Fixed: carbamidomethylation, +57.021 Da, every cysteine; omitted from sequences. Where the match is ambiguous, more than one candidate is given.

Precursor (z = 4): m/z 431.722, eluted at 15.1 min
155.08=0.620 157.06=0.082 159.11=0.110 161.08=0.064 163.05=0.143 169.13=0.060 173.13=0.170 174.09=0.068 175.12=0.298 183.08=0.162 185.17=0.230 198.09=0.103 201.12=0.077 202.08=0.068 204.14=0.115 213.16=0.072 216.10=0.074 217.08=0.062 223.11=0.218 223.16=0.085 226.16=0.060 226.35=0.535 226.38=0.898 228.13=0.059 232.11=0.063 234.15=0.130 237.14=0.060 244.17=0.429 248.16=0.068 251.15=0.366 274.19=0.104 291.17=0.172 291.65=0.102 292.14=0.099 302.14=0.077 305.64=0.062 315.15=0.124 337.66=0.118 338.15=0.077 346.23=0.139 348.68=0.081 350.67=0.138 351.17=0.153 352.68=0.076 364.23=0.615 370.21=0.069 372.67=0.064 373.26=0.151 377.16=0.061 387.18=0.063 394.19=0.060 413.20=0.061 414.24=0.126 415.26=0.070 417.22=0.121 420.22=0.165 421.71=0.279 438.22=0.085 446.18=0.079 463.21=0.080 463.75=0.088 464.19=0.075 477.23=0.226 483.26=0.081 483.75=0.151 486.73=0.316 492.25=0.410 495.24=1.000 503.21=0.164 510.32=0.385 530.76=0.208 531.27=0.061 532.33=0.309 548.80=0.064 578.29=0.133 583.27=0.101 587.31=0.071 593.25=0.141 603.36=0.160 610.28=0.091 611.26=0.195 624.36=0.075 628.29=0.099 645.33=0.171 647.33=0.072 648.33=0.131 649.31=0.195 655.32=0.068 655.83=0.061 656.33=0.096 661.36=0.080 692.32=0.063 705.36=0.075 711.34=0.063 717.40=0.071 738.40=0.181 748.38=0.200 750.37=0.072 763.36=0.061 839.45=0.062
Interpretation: QQHSFIGSTNNHVVR
How sure: near certain, 99%
Alternatives: none found
Elemental formula: C73H114N26O23
Theoretical neutral mass: 1722.8550 Da
Share of listed intensity explained: 19%
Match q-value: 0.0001
Residues whose order the peaks leave open: Q1-H3, S4-F5
Peak labels: y1 175.12 | b4-H2O++ 232.11 | y2 274.19 | b5-H2O++ 305.64 | y3 373.26 | b3-NH3 377.16 | b3 394.19 | y7++ 420.22 | b4-H2O 463.21 | y8++ 463.75 | b4-NH3 464.19 | y9-H2O++ 483.26 | y9-NH3++ 483.75 | y9++ 492.25 | y4 510.32 | y10++ 548.80 | b5-H2O 610.28 | b5-NH3 611.26 | y5 624.36 | b5 628.29 | y6 738.40 | y7 839.45

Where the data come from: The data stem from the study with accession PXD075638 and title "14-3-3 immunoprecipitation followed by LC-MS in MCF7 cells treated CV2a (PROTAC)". The sample derives from Homo sapiens. Sample conditions: strain: MCF7; material: cells; extract: pan-14-3-3 immunoprecipitation. Enzyme: trypsin. The peptide ions were fragmented by HCD; the mass spectrometer was Orbitrap Exploris 480.